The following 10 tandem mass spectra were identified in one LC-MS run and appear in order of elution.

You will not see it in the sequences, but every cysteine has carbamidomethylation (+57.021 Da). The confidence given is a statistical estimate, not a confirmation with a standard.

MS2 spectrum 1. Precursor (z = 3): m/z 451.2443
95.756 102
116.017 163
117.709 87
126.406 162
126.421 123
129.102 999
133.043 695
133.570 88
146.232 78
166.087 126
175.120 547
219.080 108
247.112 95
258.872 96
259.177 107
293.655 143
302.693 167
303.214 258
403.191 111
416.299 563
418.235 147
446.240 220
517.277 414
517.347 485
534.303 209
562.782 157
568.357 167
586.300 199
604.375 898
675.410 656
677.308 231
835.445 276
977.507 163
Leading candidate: KVM[+15.9949]AACASTLKR
Est. probability: 99%
Peaks accounted for: immonium C(cam) at 133.043, y1 at 175.120, internal-M[+15.9949]A at 219.080, internal-VM[+15.9949] at 247.112, y4 2+ at 259.177, y5 2+ at 302.693, y2 at 303.214, y3 at 416.299, b4 at 446.240, b5 at 517.277, y4 at 517.347, y10 2+ at 562.782, y5 at 604.375, y6 at 675.410, b6 at 677.308, y7 at 835.445, y9 at 977.507

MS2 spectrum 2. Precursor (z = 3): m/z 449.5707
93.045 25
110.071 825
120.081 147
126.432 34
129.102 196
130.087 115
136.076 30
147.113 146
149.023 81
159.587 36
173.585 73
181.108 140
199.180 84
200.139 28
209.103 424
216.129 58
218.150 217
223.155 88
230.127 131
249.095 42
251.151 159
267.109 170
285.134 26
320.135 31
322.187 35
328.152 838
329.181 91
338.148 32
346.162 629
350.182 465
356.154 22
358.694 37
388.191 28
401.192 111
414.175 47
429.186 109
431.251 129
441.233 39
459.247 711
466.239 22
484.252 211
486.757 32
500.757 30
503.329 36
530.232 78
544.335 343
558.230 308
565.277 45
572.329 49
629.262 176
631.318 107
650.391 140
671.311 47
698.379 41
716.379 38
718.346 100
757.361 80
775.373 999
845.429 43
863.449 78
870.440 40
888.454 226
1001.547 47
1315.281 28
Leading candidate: HAHLIGSFHEAK
Est. probability: 99%
Peaks accounted for: immonium H at 110.071, immonium F at 120.081, y1-H2O at 129.102, y1-NH3 at 130.087, y1 at 147.113, b3 2+ at 173.585, a2 at 181.108, y2-H2O at 200.139, b2 at 209.103, y2 at 218.150, internal-HL-CO at 223.155, b4 2+ at 230.127, internal-HE-H2O at 249.095, internal-HL at 251.151, internal-HE at 267.109, internal-FH at 285.134, internal-HEA-H2O at 320.135, internal-AHL at 322.187, b3-H2O at 328.152, y3-H2O at 329.181, internal-HEA at 338.148, b3 at 346.162, b7 2+ at 358.694, y7 2+ at 388.191, internal-FHE at 414.175, internal-GSFH at 429.186, a4 at 431.251, b4-H2O at 441.233, b4 at 459.247, y4-H2O at 466.239, y4 at 484.252, b9 2+ at 500.757, a5 at 544.335, b10 2+ at 565.277, b5 at 572.329, y5 at 631.318, b7-H2O at 698.379, b7 at 716.379, y6 at 718.346, y7-H2O at 757.361, y7 at 775.373, b8-H2O at 845.429, b8 at 863.449, y8-H2O at 870.440, y8 at 888.454, y9 at 1001.547

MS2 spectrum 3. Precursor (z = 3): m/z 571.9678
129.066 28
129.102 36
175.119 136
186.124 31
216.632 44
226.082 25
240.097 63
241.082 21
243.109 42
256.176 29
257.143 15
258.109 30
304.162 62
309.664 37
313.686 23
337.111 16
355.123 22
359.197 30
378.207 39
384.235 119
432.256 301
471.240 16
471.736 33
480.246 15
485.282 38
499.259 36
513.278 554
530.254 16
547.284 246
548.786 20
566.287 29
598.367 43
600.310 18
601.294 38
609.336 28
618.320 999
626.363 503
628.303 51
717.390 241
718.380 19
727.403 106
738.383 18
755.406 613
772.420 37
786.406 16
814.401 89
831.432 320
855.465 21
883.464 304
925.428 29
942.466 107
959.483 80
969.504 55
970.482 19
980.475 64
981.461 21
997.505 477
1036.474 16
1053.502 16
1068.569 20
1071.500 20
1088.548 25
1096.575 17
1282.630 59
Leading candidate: RVQELEQNVADKER
Est. probability: 99%
Peaks accounted for: y1 at 175.119, y3 2+ at 216.632, internal-QE-H2O at 240.097, internal-QN at 243.109, b2 at 256.176, b4 2+ at 257.143, internal-QE at 258.109, y2 at 304.162, y5 2+ at 309.664, b5 2+ at 313.686, y6 2+ at 359.197, b6 2+ at 378.207, b3 at 384.235, y3 at 432.256, y8-H2O 2+ at 471.240, y8-NH3 2+ at 471.736, y8 2+ at 480.246, a4 at 485.282, b8 2+ at 499.259, b4 at 513.278, y4-NH3 at 530.254, y4 at 547.284, b9 2+ at 548.786, precursor-NH3 3+ at 566.287, a5 at 598.367, y5-H2O at 600.310, y5-NH3 at 601.294, b5-NH3 at 609.336, y5 at 618.320, b5 at 626.363, y6 at 717.390, b6-NH3 at 738.383, b6 at 755.406, y7-NH3 at 814.401, y7 at 831.432, a7 at 855.465, b7 at 883.464, y8-NH3 at 942.466, y8 at 959.483, b8-NH3 at 980.475, b8 at 997.505, y9-NH3 at 1071.500, b9 at 1096.575, b11 at 1282.630

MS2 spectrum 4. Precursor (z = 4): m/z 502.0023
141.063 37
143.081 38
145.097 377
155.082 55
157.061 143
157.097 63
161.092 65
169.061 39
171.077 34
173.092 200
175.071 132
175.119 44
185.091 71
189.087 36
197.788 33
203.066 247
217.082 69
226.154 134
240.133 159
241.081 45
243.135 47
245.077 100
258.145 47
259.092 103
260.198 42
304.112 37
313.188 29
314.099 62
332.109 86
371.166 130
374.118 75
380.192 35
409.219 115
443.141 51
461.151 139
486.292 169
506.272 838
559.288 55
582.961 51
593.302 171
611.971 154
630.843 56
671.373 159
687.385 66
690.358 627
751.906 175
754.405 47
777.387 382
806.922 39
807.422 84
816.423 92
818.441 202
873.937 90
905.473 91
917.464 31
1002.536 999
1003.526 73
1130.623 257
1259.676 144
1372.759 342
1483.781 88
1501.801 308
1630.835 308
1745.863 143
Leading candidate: ATSDEEIEKPKSPSPFSR
Est. probability: 99%
Peaks accounted for: a2 at 145.097, b2-H2O at 155.082, internal-SP-CO at 157.097, internal-TS-CO at 161.092, internal-TS-H2O at 171.077, b2 at 173.092, internal-SD-CO at 175.071, y1 at 175.119, internal-SP at 185.091, internal-TS at 189.087, internal-SD at 203.066, internal-DE-CO at 217.082, internal-KP at 226.154, internal-EK-H2O at 240.133, internal-EE-H2O at 241.081, internal-EI at 243.135, internal-DE at 245.077, internal-EK at 258.145, internal-EE at 259.092, internal-TSD at 304.112, internal-PKS at 313.188, internal-SDE-H2O at 314.099, internal-SDE at 332.109, internal-DEE at 374.118, y7-H2O 2+ at 380.192, y3 at 409.219, internal-SDEE at 461.151, y4 at 506.272, y5 at 593.302, y6 at 690.358, y7 at 777.387, y14-H2O 2+ at 806.922, y8 at 905.473, y9 at 1002.536, y10 at 1130.623, y11 at 1259.676, y12 at 1372.759, y13-H2O at 1483.781, y13 at 1501.801, y14 at 1630.835, y15 at 1745.863

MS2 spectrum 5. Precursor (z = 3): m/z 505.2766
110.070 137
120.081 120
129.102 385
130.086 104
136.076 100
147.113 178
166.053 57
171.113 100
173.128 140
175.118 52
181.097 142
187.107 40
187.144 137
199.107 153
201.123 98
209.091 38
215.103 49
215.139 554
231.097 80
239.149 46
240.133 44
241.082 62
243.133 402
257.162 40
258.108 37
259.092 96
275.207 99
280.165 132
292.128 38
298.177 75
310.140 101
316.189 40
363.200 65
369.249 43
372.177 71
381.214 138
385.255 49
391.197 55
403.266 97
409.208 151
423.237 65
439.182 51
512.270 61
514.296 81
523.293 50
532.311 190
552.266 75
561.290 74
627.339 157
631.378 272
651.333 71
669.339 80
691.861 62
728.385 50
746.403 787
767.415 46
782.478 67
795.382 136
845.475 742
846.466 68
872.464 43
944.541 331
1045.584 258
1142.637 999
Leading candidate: IEEPTVVDVEQKK
Est. probability: 99%
Peaks accounted for: y1-H2O at 129.102, y1-NH3 at 130.086, y1 at 147.113, internal-PT-CO at 171.113, internal-TV-CO at 173.128, internal-PT-H2O at 181.097, internal-VD-CO at 187.107, internal-PT at 199.107, internal-TV at 201.123, internal-VD at 215.103, a2 at 215.139, internal-EE-CO at 231.097, internal-EE-H2O at 241.082, b2 at 243.133, internal-QK at 257.162, internal-EQ at 258.108, internal-EE at 259.092, y2 at 275.207, internal-PTV-H2O at 280.165, internal-PTV at 298.177, y5 2+ at 316.189, b3 at 372.177, y3-H2O at 385.255, y3 at 403.266, y7 2+ at 423.237, internal-PTVVD at 512.270, y4-H2O at 514.296, y9 2+ at 523.293, y4 at 532.311, b5-H2O at 552.266, y11-H2O 2+ at 627.339, y5 at 631.378, b6-H2O at 651.333, b6 at 669.339, y12-H2O 2+ at 691.861, y6-H2O at 728.385, y6 at 746.403, y7 at 845.475, y8 at 944.541, y9 at 1045.584, y10 at 1142.637

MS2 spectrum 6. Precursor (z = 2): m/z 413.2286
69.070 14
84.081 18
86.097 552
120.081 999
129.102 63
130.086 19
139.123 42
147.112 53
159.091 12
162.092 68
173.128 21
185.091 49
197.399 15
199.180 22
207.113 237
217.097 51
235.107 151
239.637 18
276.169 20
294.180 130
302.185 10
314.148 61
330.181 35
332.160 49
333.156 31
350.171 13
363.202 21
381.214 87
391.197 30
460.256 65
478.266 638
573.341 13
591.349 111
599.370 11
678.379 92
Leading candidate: FSIPSFK
Est. probability: 99%
Peaks accounted for: immonium K-NH3 at 84.081, immonium L/I at 86.097, immonium F at 120.081, y1-H2O at 129.102, y1-NH3 at 130.086, y1 at 147.112, internal-PS at 185.091, a2 at 207.113, b2-H2O at 217.097, b2 at 235.107, y4 2+ at 239.637, y2-H2O at 276.169, y2 at 294.180, internal-PSF-H2O at 314.148, b3-H2O at 330.181, internal-PSF at 332.160, y3-H2O at 363.202, y3 at 381.214, y4-H2O at 460.256, y4 at 478.266, y5-H2O at 573.341, y5 at 591.349, y6 at 678.379

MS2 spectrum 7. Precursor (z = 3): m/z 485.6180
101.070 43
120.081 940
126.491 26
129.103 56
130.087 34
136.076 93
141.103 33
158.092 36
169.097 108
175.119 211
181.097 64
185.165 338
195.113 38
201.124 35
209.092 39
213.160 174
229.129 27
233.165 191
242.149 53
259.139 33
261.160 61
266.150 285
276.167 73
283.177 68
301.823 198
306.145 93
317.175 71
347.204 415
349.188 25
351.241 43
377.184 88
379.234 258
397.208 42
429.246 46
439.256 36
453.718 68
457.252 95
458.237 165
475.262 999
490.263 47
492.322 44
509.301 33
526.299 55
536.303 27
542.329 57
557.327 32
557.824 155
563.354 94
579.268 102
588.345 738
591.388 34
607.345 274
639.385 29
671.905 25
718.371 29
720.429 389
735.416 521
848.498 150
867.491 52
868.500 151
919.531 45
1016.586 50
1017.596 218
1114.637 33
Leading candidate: IVEPPALFIQATR
Est. probability: 99%
Peaks accounted for: immonium Q at 101.070, immonium F at 120.081, internal-PA-CO at 141.103, y1-NH3 at 158.092, internal-PA at 169.097, y1 at 175.119, a2 at 185.165, internal-PP at 195.113, b2 at 213.160, y4-H2O 2+ at 229.129, internal-LF-CO at 233.165, internal-IQ at 242.149, y2-NH3 at 259.139, internal-LF at 261.160, internal-PPA at 266.150, y2 at 276.167, y3 at 347.204, internal-PPAL at 379.234, b4 at 439.256, y4-H2O at 457.252, y4-NH3 at 458.237, y4 at 475.262, internal-PPALF at 526.299, b5 at 536.303, y10 2+ at 557.327, y5 at 588.345, b6 at 607.345, internal-PPALFI at 639.385, b7 at 720.429, y6 at 735.416, y7 at 848.498, b8 at 867.491, y8 at 919.531, y9 at 1016.586

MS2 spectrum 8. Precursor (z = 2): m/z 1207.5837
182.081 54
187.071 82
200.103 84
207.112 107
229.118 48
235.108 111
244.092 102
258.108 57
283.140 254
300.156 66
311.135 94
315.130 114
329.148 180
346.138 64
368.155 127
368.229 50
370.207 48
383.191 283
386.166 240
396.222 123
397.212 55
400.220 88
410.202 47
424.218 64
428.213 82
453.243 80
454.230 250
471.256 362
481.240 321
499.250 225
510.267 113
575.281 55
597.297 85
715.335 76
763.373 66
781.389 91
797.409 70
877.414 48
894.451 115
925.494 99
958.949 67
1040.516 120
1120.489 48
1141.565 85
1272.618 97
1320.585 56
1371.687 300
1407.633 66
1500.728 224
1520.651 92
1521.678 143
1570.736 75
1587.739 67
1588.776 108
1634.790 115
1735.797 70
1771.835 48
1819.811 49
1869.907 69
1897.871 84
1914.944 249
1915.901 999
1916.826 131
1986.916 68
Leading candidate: LGEGAAPGQINSSLKDTMVESFY
Est. probability: 90%
Peaks accounted for: y1 at 182.081, internal-GAA at 200.103, internal-GEG at 244.092, internal-EGA at 258.108, internal-PGQ at 283.140, b3 at 300.156, internal-GEGA at 315.130, y2 at 329.148, internal-PGQI at 396.222, a5 at 400.220, b5-H2O at 410.202, b5 at 428.213, a6 at 471.256, b6-H2O at 481.240, b6 at 499.250, internal-PGQIN at 510.267, internal-PGQINS at 597.297, b9-H2O at 763.373, b9 at 781.389, b18-NH3 2+ at 877.414, b10 at 894.451, b19 at 1869.907, y17-H2O at 1897.871, y17 at 1915.901, y18 at 1986.916

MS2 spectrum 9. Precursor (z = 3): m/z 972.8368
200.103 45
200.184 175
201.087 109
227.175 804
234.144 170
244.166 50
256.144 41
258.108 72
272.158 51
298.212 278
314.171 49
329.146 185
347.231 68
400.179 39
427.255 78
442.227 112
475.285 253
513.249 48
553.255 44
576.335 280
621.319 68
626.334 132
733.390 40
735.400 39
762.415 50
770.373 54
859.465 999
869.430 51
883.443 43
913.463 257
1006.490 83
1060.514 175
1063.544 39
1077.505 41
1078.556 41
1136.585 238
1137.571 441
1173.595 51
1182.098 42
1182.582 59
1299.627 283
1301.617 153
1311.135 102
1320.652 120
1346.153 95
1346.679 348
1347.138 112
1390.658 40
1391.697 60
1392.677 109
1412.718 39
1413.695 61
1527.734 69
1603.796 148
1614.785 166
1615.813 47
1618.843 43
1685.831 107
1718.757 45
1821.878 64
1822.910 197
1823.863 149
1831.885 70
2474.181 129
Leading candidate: IIAEQAQELVHASNLYYNPWTGALSK
Est. probability: 99%
Peaks accounted for: internal-QA at 200.103, internal-AE at 201.087, b2 at 227.175, y2 at 234.144, internal-EQ at 258.108, internal-ALS at 272.158, b3 at 298.212, internal-IAE at 314.171, internal-AEQ at 329.146, y3 at 347.231, internal-AEQA at 400.179, b4 at 427.255, internal-IAEQ at 442.227, y5 at 475.285, y6 at 576.335, y7 at 762.415, y8 at 859.465, b8 at 883.443, y10 at 1136.585, y20-NH3 2+ at 1137.571, y11 at 1299.627, y23-NH3 2+ at 1301.617, y12 at 1412.718, y16 at 1821.878

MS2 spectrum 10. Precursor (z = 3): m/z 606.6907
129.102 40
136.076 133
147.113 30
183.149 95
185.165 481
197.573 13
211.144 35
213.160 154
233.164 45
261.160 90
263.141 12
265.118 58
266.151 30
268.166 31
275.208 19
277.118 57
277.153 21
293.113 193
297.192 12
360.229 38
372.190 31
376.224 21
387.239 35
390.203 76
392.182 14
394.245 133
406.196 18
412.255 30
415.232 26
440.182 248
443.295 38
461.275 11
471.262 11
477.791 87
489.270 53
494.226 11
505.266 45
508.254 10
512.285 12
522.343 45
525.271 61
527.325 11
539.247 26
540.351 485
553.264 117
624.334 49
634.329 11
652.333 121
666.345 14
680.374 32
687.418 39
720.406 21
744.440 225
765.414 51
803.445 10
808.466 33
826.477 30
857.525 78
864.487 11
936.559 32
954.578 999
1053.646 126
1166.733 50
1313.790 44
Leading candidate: VIYEFLVPLGFPPAKK
Est. probability: 99%
Peaks accounted for: y1-H2O at 129.102, immonium Y at 136.076, y1 at 147.113, internal-PL-CO at 183.149, a2 at 185.165, internal-PL at 211.144, b2 at 213.160, internal-FL-CO at 233.164, internal-FL at 261.160, internal-YE-CO at 265.118, internal-PPA at 266.151, internal-PLG at 268.166, y2 at 275.208, internal-EF at 277.118, internal-IY at 277.153, internal-YE at 293.113, internal-PAK at 297.192, internal-FLV at 360.229, internal-EFL-H2O at 372.190, b3 at 376.224, internal-EFL at 390.203, internal-PPAK at 394.245, internal-IYE at 406.196, internal-PLGF at 415.232, internal-YEF at 440.182, y4 at 443.295, y9 2+ at 477.791, internal-EFLV at 489.270, b4 at 505.266, internal-PLGFP at 512.285, y10 2+ at 527.325, y5 at 540.351, internal-IYEF at 553.264, b5-H2O at 634.329, b5 at 652.333, y6 at 687.418, y7 at 744.440, b6 at 765.414, y8 at 857.525, b7 at 864.487, y9 at 954.578, y10 at 1053.646, y11 at 1166.733, y12 at 1313.790

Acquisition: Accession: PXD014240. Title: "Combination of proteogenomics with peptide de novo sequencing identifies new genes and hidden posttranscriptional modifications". Sampled organism(s): Sordaria macrospora. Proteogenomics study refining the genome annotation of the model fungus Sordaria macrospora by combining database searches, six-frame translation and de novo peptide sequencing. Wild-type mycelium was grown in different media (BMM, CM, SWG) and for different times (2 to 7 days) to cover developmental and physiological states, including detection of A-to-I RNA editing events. Conditions of this sample: strain: R19027 (wild type); genotype: wild type; genome: PRJNA391581; material: mycelium; time: 7 days; medium: BMM liquid medium; method: trypsin digestion, pH 8. The sample was digested using trypsin.